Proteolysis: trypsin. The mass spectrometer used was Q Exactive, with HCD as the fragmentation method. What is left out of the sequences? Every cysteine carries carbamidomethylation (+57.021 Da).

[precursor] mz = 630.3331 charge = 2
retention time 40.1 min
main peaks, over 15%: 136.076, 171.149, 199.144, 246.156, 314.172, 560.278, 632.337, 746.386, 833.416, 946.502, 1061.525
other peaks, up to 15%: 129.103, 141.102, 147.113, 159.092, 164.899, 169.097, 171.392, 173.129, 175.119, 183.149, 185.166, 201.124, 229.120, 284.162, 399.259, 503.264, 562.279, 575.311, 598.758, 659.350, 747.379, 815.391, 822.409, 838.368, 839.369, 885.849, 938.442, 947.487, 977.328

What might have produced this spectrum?
VVDLSNGSELAR (confidence 99%)

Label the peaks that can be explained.
171.15 [a2], 173.13 [LS-28 internal], 175.12 [y1], 199.14 [b2], 201.12 [LS internal], 229.12 [DL internal], 246.16 [y2], 314.17 [b3], 575.31 [y5], 632.34 [y6], 746.39 [y7], 815.39 [y8-18], 833.42 [y8], 946.50 [y9], 1061.53 [y10]

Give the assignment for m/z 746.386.
m/z 746.386 is labelled y7, which refers to the last 7 residues (NGSELAR), charge 1+.

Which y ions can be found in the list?
y1, y2, y5, y6, y7, y8, y9 and y10.

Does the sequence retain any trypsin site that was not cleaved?
No missed cleavages.

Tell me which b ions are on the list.
b2 and b3.